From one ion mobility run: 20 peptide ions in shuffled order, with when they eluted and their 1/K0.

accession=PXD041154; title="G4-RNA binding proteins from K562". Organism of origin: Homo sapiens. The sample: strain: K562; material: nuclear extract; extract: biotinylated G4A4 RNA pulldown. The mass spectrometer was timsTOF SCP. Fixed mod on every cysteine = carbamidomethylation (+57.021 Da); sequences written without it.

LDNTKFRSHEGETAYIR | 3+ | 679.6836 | 13.2 min | 0.879
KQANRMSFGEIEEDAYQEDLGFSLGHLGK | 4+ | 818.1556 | 34.6 min | 1.007
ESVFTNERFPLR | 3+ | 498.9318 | 25.6 min | 0.798
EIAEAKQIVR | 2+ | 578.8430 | 13.5 min | 0.907
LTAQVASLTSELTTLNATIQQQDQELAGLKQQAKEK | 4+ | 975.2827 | 42.1 min | 1.078
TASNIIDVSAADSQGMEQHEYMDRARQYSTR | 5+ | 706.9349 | 24.2 min | 0.919
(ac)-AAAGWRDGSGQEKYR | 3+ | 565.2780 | 16.0 min | 0.824
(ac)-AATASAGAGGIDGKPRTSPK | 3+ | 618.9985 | 12.6 min | 0.904
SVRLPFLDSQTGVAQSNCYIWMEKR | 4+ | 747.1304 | 34.3 min | 0.958
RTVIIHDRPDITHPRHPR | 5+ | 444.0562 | 10.0 min | 0.782
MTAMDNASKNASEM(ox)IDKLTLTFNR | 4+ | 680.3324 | 32.2 min | 0.905
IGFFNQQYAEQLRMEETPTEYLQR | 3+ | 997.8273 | 35.7 min | 1.023
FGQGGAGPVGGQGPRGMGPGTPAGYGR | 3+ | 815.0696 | 19.2 min | 0.901
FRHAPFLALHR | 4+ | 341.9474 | 17.3 min | 0.683
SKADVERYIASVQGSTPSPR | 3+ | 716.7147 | 23.6 min | 0.892
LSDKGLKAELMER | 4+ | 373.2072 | 19.1 min | 0.738
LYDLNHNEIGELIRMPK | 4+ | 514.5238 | 31.9 min | 0.795
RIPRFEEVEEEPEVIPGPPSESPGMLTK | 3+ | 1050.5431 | 28.5 min | 1.009
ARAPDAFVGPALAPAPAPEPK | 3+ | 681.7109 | 23.5 min | 0.984
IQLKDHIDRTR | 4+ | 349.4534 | 10.7 min | 0.678